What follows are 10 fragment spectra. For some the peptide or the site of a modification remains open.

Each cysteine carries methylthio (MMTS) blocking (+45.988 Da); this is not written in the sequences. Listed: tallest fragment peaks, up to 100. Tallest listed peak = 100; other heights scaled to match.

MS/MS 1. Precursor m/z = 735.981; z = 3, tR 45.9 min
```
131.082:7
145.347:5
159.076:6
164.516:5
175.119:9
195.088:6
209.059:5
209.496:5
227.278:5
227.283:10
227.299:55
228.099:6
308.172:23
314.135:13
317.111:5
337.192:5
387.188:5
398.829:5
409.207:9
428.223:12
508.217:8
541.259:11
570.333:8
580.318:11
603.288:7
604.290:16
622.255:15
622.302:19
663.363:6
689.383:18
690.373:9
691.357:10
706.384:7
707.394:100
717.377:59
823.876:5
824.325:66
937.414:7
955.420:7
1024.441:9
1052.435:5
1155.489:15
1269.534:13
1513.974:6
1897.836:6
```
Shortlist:
* ASSGIEAHSDEANISN[+0.9840]NMSDR (fair, 80%)
* ASSGIEAHSDEANISNN[+0.9840]MSDR (speculative, 5%)
These differ only in where the modification sits.
Measured neutral mass: 2204.921 Da
Peak labels under the best match: a2 = 131.082; b2 = 159.076; y1 = 175.119; b3-18 = 228.099; int SN[+0.9840]N = 317.111; int SGIE = 387.188; y4 = 508.217; y5 = 622.255; y7 = 824.325; y8 = 937.414; b10 = 955.420; y19(2+) = 1024.441; b12 = 1155.489; b13 = 1269.534

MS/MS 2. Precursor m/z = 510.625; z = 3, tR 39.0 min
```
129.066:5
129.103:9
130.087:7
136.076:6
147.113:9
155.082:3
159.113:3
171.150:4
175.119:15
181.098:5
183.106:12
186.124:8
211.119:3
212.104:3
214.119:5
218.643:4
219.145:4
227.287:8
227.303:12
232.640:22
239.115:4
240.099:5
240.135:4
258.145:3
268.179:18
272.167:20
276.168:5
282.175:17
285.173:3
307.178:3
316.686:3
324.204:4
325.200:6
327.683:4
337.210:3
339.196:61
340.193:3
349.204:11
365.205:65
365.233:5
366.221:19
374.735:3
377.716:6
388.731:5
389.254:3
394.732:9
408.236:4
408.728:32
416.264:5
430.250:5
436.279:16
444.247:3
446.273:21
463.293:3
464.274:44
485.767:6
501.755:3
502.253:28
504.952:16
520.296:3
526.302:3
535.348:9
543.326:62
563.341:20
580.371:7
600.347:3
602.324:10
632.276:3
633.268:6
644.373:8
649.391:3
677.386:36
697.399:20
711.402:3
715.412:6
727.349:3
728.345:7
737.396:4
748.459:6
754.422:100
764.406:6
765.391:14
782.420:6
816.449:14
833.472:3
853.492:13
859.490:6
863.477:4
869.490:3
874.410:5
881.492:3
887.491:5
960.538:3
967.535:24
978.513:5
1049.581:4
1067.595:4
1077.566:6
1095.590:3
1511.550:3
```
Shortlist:
* RAHVVNVGAT[-18.0106]PGLTR (tentative, 45%)
Measured neutral mass: 1528.853 Da
Peak labels: int GA = 129.066; int AT[-18.0106] = 155.082; y1 = 175.119; int T[-18.0106]P = 181.098; b3(2+) = 183.106; y3-18(2+) = 186.124; b2-17 = 211.119; int GAT[-18.0106] = 212.104; int VN = 214.119; b4(2+) = 232.640; y5(2+) = 272.167; y2 = 276.168; b5(2+) = 282.175; a3 = 337.210; b6(2+) = 339.196; y7(2+) = 349.204; b3 = 365.205; y8(2+) = 377.716; b7(2+) = 388.731; y3 = 389.254; b8-18(2+) = 408.236; b8-17(2+) = 408.728; a4 = 436.279; b9-17(2+) = 444.247; y4 = 446.273; b4 = 464.274; b10-17(2+) = 485.767; parent-17(3+) = 504.952; y5-17 = 526.302; a5 = 535.348; y5 = 543.326; b5 = 563.341; a6 = 649.391; b6 = 677.386; y7 = 697.399; y8-17 = 737.396; y8 = 754.422; b8-17 = 816.449; b8 = 833.472; y9 = 853.492; b9-17 = 887.491; y10 = 967.535; y11-17 = 1049.581

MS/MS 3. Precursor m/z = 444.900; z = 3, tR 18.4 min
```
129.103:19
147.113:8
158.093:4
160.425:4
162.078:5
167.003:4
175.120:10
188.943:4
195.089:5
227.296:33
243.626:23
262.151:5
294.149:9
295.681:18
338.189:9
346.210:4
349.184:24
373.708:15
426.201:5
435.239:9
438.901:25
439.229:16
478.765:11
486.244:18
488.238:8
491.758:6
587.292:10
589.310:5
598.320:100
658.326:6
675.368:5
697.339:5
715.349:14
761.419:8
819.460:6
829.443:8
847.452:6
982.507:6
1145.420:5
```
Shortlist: no reliable match
Measured neutral mass: 1331.678 Da

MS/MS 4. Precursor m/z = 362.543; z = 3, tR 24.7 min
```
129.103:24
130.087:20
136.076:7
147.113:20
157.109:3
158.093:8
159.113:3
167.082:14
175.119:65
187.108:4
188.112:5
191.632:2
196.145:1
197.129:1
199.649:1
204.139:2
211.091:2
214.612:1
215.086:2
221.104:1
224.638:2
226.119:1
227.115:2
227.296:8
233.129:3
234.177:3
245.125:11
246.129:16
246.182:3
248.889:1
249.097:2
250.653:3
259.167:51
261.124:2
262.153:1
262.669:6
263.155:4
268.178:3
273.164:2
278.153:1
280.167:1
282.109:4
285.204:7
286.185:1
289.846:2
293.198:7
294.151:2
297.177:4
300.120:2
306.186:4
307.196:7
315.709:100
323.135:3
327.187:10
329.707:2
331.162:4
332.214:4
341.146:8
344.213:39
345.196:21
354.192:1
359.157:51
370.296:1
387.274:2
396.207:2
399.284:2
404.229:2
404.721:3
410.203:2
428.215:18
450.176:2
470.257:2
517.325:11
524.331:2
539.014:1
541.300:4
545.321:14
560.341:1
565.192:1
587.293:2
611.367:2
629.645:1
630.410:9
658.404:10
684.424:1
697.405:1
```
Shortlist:
* RKPYLPSD[-18.0106]K (fair, 75%)
* RKPYLPS[-18.0106]DK (speculative, 10%)
These differ only in where the modification sits.
Measured neutral mass: 1084.607 Da
Peak labels under the best match: y1-18 = 129.103; y1-17 = 130.087; imm Y = 136.076; y1 = 147.113; b3(2+) = 191.632; y4(2+) = 214.612; y2-18 = 226.119; b2-17 = 268.178; b4(2+) = 273.164; b2 = 285.204; b5(2+) = 329.707; y3 = 331.162; y4-18 = 410.203; y4 = 428.215; b8(2+) = 470.257; a4 = 517.325; y5 = 541.300; b4 = 545.321; a5 = 630.410; b5 = 658.404

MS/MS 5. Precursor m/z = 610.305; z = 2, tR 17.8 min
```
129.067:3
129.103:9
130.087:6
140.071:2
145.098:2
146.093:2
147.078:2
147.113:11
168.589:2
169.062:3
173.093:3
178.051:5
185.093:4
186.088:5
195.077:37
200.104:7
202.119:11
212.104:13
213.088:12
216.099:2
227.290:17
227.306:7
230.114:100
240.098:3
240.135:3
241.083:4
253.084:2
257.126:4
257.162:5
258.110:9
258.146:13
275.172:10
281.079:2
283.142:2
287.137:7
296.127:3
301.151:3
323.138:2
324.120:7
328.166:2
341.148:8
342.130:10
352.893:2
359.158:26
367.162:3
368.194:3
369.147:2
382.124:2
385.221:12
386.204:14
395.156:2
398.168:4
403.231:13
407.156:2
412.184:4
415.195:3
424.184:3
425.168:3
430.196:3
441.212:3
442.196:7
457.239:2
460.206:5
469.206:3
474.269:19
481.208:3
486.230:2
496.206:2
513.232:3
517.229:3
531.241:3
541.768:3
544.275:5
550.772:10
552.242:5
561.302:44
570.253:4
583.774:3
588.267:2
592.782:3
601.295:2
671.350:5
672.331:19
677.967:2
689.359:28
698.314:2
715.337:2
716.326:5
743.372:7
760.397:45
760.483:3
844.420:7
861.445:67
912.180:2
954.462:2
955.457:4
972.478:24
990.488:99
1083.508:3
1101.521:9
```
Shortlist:
* TQETAQSAQQK (good, 90%)
Theoretical neutral mass: 1218.5840 Da | Measured neutral mass: 1218.595 Da
Peak labels: y1-18 = 129.103; y1-17 = 130.087; int TA-28 = 145.098; y1 = 147.113; int TA = 173.093; int AQ = 200.104; a2 = 202.119; b2-18 = 212.104; b2-17 = 213.088; int QS = 216.099; b2 = 230.114; int QE-18 = 240.098; int QQ = 257.126; y2-18 = 257.162; int QE = 258.110; y2-17 = 258.146; y2 = 275.172; int TAQ-18 = 283.142; int AQS = 287.137; int TAQ = 301.151; int AQQ = 328.166; b3-18 = 341.148; b3-17 = 342.130; b3 = 359.158; y3-18 = 385.221; y3-17 = 386.204; y3 = 403.231; int QSAQ = 415.195; int QETA = 430.196; b4-18 = 442.196; y4-17 = 457.239; b4 = 460.206; y4 = 474.269; b5-18 = 513.232; b5 = 531.241; y5-17 = 544.275; y10-18(2+) = 550.772; y5 = 561.302; parent-18(2+) = 601.295; y6-18 = 671.350; y6-17 = 672.331; y6 = 689.359; y7-17 = 743.372; y7 = 760.397; y8-17 = 844.420; y8 = 861.445; y9-18 = 972.478; y9 = 990.488; y10-17 = 1101.521

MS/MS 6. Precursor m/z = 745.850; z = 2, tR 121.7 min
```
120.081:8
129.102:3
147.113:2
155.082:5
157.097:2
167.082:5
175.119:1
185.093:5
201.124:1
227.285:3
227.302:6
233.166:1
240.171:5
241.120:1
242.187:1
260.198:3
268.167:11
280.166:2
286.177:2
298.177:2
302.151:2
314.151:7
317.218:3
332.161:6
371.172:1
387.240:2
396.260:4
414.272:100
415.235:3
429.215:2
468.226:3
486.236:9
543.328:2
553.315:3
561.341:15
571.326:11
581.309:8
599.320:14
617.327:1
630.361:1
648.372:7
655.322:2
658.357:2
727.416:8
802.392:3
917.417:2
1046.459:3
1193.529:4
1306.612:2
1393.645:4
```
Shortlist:
* PSLFEDFGFFER (firm, 99%)
Theoretical neutral mass: 1489.6878 Da | Measured neutral mass: 1489.685 Da
Peak labels: imm F = 120.081; a2 = 157.097; b2-18 = 167.082; y1 = 175.119; b2 = 185.093; b3-18 = 280.166; b3 = 298.177; y5 = 655.322; y6 = 802.392; y7 = 917.417; y8 = 1046.459; y9 = 1193.529; y10 = 1306.612; y11 = 1393.645

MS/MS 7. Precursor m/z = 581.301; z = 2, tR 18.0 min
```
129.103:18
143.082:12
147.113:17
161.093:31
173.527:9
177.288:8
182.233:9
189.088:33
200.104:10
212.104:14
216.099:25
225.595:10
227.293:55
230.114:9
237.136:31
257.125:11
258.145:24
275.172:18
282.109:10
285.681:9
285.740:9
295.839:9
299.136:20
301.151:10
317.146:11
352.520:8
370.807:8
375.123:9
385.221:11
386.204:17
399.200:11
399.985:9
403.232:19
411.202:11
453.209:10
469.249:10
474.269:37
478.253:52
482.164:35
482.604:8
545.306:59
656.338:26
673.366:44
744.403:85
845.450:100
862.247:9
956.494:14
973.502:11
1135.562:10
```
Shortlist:
* TSQTAQAAQQK (good, 90%)
Theoretical neutral mass: 1160.5786 Da | Measured neutral mass: 1160.587 Da
Peak labels: y1-18 = 129.103; int AA = 143.082; y1 = 147.113; a2 = 161.093; b2 = 189.088; int AQ = 200.104; int QT-18 = 212.104; int SQ = 216.099; int QT = 230.114; int QQ = 257.125; y2-17 = 258.145; y2 = 275.172; b3-18 = 299.136; int QTA = 301.151; b3 = 317.146; y3-18 = 385.221; y3-17 = 386.204; int QAAQ = 399.200; y3 = 403.232; y4 = 474.269; y9-18(2+) = 478.253; y5 = 545.306; y6-17 = 656.338; y6 = 673.366; y7 = 744.403; y8 = 845.450; y9 = 973.502

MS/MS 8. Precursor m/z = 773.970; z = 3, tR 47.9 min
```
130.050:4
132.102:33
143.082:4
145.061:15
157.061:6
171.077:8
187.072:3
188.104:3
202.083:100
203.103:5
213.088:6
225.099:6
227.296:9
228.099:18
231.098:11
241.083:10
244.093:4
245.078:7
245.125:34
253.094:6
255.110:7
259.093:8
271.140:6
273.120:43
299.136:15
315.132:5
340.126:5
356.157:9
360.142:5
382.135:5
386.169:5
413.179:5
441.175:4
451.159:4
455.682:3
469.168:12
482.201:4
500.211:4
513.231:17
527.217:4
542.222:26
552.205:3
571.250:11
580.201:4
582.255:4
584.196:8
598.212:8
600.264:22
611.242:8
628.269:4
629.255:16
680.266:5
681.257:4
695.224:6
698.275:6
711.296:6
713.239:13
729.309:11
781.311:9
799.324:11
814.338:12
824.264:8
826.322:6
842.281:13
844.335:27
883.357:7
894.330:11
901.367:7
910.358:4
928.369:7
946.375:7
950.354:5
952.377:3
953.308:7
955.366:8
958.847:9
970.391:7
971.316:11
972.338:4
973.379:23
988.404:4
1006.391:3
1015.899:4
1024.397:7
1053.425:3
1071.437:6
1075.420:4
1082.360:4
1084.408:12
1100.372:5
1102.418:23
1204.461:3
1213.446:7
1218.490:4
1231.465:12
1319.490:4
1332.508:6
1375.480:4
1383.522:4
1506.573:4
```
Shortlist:
* SGGAP[+15.9949]GGAGGESSTEEEDESHDEL (good, 90%)
Theoretical neutral mass: 2318.8895 Da | Measured neutral mass: 2318.888 Da
Peak labels: y1 = 132.102; int P[+15.9949]G-28 = 143.082; b2 = 145.061; int P[+15.9949]G = 171.077; int GE = 187.072; b3 = 202.083; int TE-28 = 203.103; int TE-18 = 213.088; int SH = 225.099; int P[+15.9949]GG = 228.099; int TE = 231.098; int EE-18 = 241.083; int GGE = 244.093; int ED = 245.078; a4 = 245.125; int HD = 253.094; b4-18 = 255.110; int EE = 259.093; b4 = 273.120; int GGAP[+15.9949] = 299.136; int AGGE = 315.132; int SHD = 340.126; int P[+15.9949]GGAG = 356.157; int TEE = 360.142; int HDE = 382.135; b5 = 386.169; int P[+15.9949]GGAGG = 413.179; int DESH = 469.168; b7-18 = 482.201; b7 = 500.211; y4 = 513.231; b8 = 571.250; y5-18 = 582.255; y5 = 600.264; b9 = 628.269; y6-18 = 711.296; y6 = 729.309; b11 = 814.338; y7-18 = 826.322; y7 = 844.335; b12-18 = 883.357; b12 = 901.367; y8-18 = 955.366; b13-18 = 970.391; y8 = 973.379; b13 = 988.404; y20(2+) = 1024.397; b14-18 = 1071.437; y9-18 = 1084.408; y9 = 1102.418; y10-18 = 1213.446; b15 = 1218.490; y10 = 1231.465; y11 = 1332.508; y13 = 1506.573

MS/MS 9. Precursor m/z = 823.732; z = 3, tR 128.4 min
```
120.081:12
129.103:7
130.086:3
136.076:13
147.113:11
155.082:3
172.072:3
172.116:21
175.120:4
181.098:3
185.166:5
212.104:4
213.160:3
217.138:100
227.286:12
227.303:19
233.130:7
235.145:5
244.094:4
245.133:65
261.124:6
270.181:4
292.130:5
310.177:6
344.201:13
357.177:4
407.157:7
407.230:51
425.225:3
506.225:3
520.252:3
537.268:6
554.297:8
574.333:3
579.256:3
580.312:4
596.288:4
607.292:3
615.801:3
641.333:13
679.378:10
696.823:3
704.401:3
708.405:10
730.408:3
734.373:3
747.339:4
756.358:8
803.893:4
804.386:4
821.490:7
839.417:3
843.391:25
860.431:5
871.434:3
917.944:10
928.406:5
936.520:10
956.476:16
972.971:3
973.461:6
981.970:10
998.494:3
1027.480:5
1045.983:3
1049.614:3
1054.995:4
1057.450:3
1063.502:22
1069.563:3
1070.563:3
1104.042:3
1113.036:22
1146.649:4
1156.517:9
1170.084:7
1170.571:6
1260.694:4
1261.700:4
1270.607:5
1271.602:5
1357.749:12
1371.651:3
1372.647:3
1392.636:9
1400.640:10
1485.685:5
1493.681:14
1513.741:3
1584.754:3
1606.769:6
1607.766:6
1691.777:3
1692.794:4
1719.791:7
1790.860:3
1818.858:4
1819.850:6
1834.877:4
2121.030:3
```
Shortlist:
* MLVYQDLLTGDELLSDSFPYK with a sodium ion in place of a proton (+21.982 Da); the site is not settled (good, 90%)
Measured neutral mass: 2468.174 Da
Peak labels: imm F = 120.081; y1-18 = 129.103; y1-17 = 130.086; imm Y = 136.076; y1 = 147.113; int LV-28 = 185.166; int LV = 213.160; a2 = 217.138; int PY-28 = 233.130; int QD = 244.094; b2 = 245.133; int PY = 261.124; int YQ = 292.130; y2 = 310.177; b3 = 344.201; int QDL = 357.177; int YQD = 407.157; y3 = 407.230; int VYQD = 506.225; y4-17 = 537.268; y4 = 554.297; y5 = 641.333; y12(2+) = 696.823; y13(2+) = 747.339; y6 = 756.358; y14(2+) = 803.893; y7 = 843.391; y15(2+) = 860.431; y16(2+) = 917.944; y8 = 956.476; y17-18(2+) = 972.971; y17-17(2+) = 973.461; y17(2+) = 981.970; y18-17(2+) = 1054.995; y18(2+) = 1063.502; y9 = 1069.563; y9 M+1 = 1070.563; y19-18(2+) = 1104.042; y19(2+) = 1113.036; b11 = 1271.602; a12 = 1372.647; y12 = 1392.636; b12 = 1400.640; y13 = 1493.681; b13 = 1513.741; y14 = 1606.769; y14 M+1 = 1607.766; y16 = 1834.877

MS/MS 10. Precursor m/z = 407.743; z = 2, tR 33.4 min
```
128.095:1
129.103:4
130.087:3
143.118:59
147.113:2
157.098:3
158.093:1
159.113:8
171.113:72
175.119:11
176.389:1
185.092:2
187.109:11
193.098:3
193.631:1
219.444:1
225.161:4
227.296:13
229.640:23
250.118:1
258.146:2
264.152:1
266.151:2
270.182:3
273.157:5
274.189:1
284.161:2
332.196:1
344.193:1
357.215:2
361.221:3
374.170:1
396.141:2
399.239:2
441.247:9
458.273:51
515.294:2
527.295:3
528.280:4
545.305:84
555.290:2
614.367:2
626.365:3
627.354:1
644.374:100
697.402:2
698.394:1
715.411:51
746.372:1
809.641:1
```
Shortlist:
* VAVSPSVR (firm, 99%)
Theoretical neutral mass: 813.4709 Da | Measured neutral mass: 813.471 Da
Peak labels: a2 = 143.118; int SP-28 = 157.098; y1-17 = 158.093; int VS-28 = 159.113; b2 = 171.113; y1 = 175.119; int SP = 185.092; int VS = 187.109; y4(2+) = 229.640; int AVS = 258.146; y5-18(2+) = 264.152; int VSP-18 = 266.151; b3 = 270.182; y5(2+) = 273.157; y2 = 274.189; int VSP = 284.161; y3-17 = 344.193; b4 = 357.215; y3 = 361.221; y4-17 = 441.247; y4 = 458.273; y5-18 = 527.295; y5-17 = 528.280; y5 = 545.305; y6-18 = 626.365; y6-17 = 627.354; y6 = 644.374; y7-18 = 697.402; y7 = 715.411

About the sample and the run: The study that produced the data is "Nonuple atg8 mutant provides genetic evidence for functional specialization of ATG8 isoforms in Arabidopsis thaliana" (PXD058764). Organism(s): Arabidopsis thaliana. The sample: strain: Col-0; material: seedlings, 7-day-old; extract: streptavidin pull-down of biotinylated proteins, on-bead trypsin digest. Cleaved with trypsin. The fragmentation method was HCD, and the measurements were made on Orbitrap Exploris 480.